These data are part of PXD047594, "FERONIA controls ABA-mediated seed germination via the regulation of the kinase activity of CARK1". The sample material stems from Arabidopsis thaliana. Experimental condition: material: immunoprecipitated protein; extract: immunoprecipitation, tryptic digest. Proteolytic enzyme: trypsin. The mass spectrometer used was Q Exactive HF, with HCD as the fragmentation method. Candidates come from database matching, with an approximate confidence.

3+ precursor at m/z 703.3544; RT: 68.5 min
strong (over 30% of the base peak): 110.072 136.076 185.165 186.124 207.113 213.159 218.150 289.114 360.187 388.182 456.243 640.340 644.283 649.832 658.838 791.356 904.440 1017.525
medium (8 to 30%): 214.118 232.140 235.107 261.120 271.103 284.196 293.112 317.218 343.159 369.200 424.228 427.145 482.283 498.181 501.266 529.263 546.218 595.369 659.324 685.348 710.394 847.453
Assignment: VLAYEYAPN[Ammonia-loss]GSLHDILHGR 0.70
Identified fragments: 232.140 -> y2, 369.200 -> y3, 482.283 -> y4, 595.369 -> y5, 710.394 -> y6, 847.453 -> y7, 424.228 -> y7 2+, 649.832 -> y12 2+, 685.348 -> y13 2+, 213.159 -> b2, 284.196 -> b3, 185.165 -> a2, 110.072 -> Imm-H, 136.076 -> Imm-Y